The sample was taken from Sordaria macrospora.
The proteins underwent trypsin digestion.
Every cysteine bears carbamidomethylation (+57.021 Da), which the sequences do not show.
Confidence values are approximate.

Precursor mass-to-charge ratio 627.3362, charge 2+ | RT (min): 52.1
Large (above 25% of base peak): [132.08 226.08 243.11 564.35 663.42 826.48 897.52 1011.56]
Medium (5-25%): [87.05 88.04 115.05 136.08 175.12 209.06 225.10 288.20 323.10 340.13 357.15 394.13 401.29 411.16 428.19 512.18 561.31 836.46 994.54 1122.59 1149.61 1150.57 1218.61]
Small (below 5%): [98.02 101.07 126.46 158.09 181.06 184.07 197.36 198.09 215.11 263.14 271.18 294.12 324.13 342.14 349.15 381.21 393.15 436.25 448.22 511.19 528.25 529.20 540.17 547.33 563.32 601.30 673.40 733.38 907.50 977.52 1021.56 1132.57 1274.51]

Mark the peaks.
m/z 175.12: y1
m/z 288.20: y2
m/z 401.29: y3
m/z 564.35: y4
m/z 663.42: y5
m/z 826.48: y6
m/z 897.52: y7
m/z 1011.56: y8
m/z 243.11: b2
m/z 357.15: b3
m/z 428.19: b4
m/z 158.09: y1-NH3
m/z 271.18: y2-NH3
m/z 547.33: y4-NH3
m/z 994.54: y8-NH3
m/z 1122.59: y9-NH3
m/z 225.10: b2-H2O
m/z 226.08: b2-NH3
m/z 340.13: b3-NH3
m/z 411.16: b4-NH3
m/z 87.05: a1
m/z 215.11: a2
m/z 263.14: internal YV
m/z 448.22: internal NAYV
m/z 101.07: Q immonium
m/z 136.08: Y immonium

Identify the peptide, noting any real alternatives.
1. NQNAYVYLLR, 0.99

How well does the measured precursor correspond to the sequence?
With a calculated m/z of 627.3355, the error comes to +1.1 ppm.